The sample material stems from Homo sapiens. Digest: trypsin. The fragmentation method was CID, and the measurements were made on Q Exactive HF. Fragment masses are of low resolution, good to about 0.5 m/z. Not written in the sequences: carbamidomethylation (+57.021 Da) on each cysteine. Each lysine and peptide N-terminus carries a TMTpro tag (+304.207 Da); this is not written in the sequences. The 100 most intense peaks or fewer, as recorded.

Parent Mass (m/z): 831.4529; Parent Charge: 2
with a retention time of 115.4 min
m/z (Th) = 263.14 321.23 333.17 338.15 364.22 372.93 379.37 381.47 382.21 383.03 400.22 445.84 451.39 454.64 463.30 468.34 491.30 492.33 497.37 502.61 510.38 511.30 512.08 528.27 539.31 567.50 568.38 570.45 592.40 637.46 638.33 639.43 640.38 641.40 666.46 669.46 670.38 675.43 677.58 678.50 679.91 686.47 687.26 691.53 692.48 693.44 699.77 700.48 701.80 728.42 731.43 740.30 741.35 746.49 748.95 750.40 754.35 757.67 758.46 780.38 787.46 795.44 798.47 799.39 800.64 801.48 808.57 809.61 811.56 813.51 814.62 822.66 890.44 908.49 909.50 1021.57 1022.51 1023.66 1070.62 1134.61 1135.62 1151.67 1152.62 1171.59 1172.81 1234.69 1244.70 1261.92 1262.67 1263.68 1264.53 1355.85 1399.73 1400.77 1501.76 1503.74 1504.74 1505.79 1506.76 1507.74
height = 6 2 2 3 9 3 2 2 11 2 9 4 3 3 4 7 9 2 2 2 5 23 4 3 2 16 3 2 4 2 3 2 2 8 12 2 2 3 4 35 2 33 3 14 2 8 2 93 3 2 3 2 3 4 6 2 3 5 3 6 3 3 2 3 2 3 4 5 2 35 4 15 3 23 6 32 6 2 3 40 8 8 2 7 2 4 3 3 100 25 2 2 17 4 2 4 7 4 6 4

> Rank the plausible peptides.
WTTSQLLQHPF
Conf.: almost certain
Alternative assignments: none

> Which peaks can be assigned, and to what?
1262.67 [b8]; 700.48 [b9++]; 1134.61 [b7]; 1021.57 [b6]; 1263.68 [b8 isotope]; 511.30 [y4-NH3]; 908.49 [b5]; 1399.73 [b9]; 822.66 [parent-H2O++]; 691.53 [b9-H2O++]; 382.21 [y3-H2O]; 491.30 [b1]; 400.22 [y3]; 641.40 [y5]; 693.44 [b3]; 1135.62 [b7 isotope]; 1171.59 [y10]; 780.38 [b4]; 263.14 [y2]; 1022.51 [b6 isotope]; 909.50 [b5 isotope]; 592.40 [b2]; 1234.69 [a8]; 463.30 [a1]; 1400.77 [b9 isotope]; 754.35 [y6]; 1244.70 [b8-H2O]; 890.44 [b5-H2O]; 528.27 [y4]; 1070.62 [y9]; 675.43 [b3-H2O]; 492.33 [b1 isotope]; 383.03 [y3-H2O isotope]